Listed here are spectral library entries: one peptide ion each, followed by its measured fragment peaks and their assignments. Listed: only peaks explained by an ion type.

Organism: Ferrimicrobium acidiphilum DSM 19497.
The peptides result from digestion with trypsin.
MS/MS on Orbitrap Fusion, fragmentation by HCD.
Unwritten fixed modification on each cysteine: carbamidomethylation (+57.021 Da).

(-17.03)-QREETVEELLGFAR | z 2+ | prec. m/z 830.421
268.139	53	b2
397.185	36	b3
450.246	48	y4
676.406	49	y6
805.450	97	y7
821.420	100	precursor-H2O++
934.497	87	y8
984.430	82	b8
1033.557	45	y9
1097.504	53	b9
1134.616	61	y10
1210.595	56	b10
1267.612	67	b11
1392.686	48	y12
1414.691	55	b12
Probability: 99%